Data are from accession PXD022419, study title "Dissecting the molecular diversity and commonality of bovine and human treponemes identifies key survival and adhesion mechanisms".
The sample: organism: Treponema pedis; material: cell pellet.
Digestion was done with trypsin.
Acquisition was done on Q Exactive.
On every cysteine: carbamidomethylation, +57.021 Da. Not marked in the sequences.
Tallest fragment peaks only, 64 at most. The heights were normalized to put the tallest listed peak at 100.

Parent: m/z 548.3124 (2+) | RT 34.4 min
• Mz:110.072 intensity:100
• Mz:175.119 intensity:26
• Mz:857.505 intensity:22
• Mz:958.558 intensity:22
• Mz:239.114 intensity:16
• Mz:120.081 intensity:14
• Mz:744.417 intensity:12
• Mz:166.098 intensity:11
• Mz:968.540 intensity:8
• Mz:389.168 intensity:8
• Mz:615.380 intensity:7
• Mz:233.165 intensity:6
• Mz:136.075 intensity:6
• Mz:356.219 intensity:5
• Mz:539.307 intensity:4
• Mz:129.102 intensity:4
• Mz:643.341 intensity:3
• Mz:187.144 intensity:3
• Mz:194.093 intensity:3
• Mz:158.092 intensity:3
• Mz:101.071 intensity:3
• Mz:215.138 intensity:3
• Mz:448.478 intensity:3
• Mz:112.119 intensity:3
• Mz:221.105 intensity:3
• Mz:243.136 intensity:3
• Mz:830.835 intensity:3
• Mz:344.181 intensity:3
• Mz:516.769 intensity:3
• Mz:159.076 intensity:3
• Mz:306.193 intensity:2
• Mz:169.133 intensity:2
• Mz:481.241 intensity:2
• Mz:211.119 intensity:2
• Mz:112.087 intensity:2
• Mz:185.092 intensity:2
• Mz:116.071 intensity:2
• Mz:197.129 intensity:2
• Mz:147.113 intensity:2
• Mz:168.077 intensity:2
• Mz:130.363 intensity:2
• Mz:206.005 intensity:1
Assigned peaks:
* 175.119 = y1
* 615.380 = y5
* 744.417 = y6
* 857.505 = y7
* 958.558 = y8
* 239.114 = b2
* 481.241 = b4
* 158.092 = y1-NH3
* 243.136 = y4-NH3 2+
* 221.105 = b2-H2O
* 211.119 = a2
* 539.307 = p-H2O 2+
* 187.144 = int TI-CO
* 197.129 = int TI-H2O
* 215.138 = int TI
* 344.181 = int TIE
* 356.219 = int IEI
* 110.072 = immonium H
* 112.087 = immonium R-NH3
Candidate sequences:
1. HTIEIIVDR - 0.70
2. HTIELIVDR - 0.25
These differ only by I and L, which have the same mass.
Observed mass: 1094.610 Da